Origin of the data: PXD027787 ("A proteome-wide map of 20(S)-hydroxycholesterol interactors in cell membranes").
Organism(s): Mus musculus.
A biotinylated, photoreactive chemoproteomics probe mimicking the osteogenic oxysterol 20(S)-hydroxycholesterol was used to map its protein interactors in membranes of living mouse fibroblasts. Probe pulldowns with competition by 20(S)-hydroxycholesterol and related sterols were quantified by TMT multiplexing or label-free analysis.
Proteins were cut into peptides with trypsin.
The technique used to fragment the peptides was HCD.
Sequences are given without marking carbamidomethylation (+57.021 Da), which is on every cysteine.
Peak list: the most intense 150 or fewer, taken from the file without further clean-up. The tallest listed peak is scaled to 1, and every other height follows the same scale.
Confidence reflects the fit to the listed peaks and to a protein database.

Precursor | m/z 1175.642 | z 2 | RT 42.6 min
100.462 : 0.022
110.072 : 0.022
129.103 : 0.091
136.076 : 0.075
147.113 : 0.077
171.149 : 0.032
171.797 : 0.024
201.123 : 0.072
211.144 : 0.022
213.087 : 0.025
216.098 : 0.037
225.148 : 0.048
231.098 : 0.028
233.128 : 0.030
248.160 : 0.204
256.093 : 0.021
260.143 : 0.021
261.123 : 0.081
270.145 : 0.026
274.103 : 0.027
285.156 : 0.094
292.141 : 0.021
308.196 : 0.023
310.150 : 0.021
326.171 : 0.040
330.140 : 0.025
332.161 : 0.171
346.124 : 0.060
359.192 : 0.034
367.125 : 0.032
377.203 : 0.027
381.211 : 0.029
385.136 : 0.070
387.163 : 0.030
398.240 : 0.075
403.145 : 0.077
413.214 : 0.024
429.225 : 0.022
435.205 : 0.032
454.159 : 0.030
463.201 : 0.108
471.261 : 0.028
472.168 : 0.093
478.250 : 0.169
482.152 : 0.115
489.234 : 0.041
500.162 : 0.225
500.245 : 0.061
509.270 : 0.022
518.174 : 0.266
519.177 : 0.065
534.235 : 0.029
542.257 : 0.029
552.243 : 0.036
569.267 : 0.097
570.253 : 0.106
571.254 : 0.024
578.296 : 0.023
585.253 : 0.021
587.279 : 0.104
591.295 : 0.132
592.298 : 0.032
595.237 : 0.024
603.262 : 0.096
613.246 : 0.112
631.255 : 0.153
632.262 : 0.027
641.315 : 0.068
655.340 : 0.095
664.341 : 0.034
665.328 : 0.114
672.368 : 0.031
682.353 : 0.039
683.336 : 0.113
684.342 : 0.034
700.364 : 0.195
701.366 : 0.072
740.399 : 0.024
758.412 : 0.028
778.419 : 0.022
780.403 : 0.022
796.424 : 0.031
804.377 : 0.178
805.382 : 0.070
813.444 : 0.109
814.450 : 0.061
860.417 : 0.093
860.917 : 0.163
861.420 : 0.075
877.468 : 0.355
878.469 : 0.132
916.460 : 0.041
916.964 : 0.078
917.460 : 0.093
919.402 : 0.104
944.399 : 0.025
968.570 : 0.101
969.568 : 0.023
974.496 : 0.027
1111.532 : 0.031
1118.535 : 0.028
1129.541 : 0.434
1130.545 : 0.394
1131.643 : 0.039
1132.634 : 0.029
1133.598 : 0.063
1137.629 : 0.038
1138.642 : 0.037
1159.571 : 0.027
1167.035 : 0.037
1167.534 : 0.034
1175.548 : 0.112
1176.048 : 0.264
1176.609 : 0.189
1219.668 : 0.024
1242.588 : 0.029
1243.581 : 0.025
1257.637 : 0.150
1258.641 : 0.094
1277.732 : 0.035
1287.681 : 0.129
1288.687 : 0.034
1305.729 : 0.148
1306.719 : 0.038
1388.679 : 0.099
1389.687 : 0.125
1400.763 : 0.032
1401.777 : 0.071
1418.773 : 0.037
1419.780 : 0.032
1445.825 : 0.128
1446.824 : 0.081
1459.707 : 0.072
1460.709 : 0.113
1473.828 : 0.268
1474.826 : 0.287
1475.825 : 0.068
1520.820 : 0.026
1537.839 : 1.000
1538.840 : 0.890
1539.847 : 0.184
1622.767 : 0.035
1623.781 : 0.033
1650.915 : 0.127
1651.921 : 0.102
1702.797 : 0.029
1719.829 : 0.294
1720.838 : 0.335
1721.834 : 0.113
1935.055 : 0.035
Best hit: ISSQGNLIPARPAPAPPLYSSLT - 90%
Modifications: none
Molecular formula: C106H172N28O32
Theoretical neutral mass: 2349.2692 Da
Bond coverage: 9 of 22
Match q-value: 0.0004
Protein match: Disintegrin and metalloproteinase domain-containing protein 9 (Adam9, Q61072)
Position in protein: 823-845
Taxon: Mus musculus
Residues whose order the peaks leave open: I1-S2, S3-Q4, G5-N6, P9-R11, P12-A13, P14-A15, P17-T23
Peaks accounted for: 780.40 is y7 | 877.47 is y8 | 1537.84 is y15 | 1650.92 is y16 | 1935.06 is y19 | 201.12 is b2 | 587.28 is b6 | 700.36 is b7 | 813.44 is b8 | 1137.63 is b11 | 1305.73 is b13 | 1473.83 is b15 | 1520.82 is y15-NH3 | 270.15 is b3-H2O | 569.27 is b6-H2O | 570.25 is b6-NH3 | 682.35 is b7-H2O | 683.34 is b7-NH3 | 796.42 is b8-NH3 | 672.37 is a7 | 1277.73 is a13 | 1445.83 is a15 | 285.16 is int(GNL) | 308.20 is int(PPL) | 387.16 is int(SQGN) | 398.24 is int(GNLI) | 413.21 is int(QGNL) | 471.26 is int(PPLY) | 136.08 is imm(Y) | 571.25 is b6-NH3 isotope | 684.34 is b7-NH3 isotope | 701.37 is b7 isotope | 814.45 is b8 isotope | 878.47 is y8 isotope | 1446.82 is a15 isotope | 1474.83 is b15 isotope | 1475.83 is b15 2nd isotope | 1538.84 is y15 isotope | 1539.85 is y15 2nd isotope | 1651.92 is y16 isotope